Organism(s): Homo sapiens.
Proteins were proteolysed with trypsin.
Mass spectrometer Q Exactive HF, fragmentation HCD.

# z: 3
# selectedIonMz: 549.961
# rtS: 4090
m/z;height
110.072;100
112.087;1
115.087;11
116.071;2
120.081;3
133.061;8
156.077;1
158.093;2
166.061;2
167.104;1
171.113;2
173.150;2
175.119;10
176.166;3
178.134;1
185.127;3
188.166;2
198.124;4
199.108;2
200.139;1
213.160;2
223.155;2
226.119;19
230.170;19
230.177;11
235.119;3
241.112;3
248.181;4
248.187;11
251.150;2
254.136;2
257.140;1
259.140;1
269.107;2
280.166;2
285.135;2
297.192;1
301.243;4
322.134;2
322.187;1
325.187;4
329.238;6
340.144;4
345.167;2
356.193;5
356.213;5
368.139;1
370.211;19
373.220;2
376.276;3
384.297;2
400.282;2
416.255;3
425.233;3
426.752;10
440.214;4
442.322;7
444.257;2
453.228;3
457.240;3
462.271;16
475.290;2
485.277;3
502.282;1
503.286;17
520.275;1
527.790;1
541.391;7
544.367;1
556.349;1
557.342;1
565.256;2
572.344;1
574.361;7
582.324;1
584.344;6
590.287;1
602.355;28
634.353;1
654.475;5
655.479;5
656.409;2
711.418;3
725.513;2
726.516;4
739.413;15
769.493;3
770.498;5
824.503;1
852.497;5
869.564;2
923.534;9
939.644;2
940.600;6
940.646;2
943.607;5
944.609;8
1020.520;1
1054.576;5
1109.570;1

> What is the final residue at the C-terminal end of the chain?
N, asparagine.

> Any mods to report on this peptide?
Yes. What should be reported: a TMT 6/10/11-plex tag on the N-terminus.

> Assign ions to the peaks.
133.061 -> y1 +N, 457.240 -> y4 +PQV, 416.255 -> b1 +(tmt)-W, 503.286 -> b2 +S, 602.355 -> b3 +V, 739.413 -> b4 +H, 370.211 -> b4^2+, 852.497 -> b5 +I, 426.752 -> b5^2+, 923.534 -> b6 +A, 462.271 -> b6^2+, 1054.576 -> b7 +M, 527.790 -> b7^2+, 440.214 -> y4-17, 485.277 -> b2-18, 584.344 -> b3-18, 475.290 -> a2, 574.361 -> a3, 711.418 -> a4, 824.503 -> a5, 185.127 -> int(IA), 198.124 -> int(PQ-28), 223.155 -> int(HI-28), 226.119 -> int(PQ), 235.119 -> int(HP), 241.112 -> int(MH-28), 251.150 -> int(HI), 269.107 -> int(MH), 322.187 -> int(HIA), 325.187 -> int(PQV), 340.144 -> int(AMH), 453.228 -> int(HIAM), 110.072 -> imm H, 230.170 -> cleaved tag

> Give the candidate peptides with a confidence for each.
(tmt)-WSVHIAMHPQVN
Est. probability: 99%

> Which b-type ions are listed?
b1, b2, b3, b4, b5, b6 and b7.

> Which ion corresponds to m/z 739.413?
The identity of the m/z 739.413 peak is b4: the first 4 residues (WSVH), charge 1+.

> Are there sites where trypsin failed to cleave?
None were missed.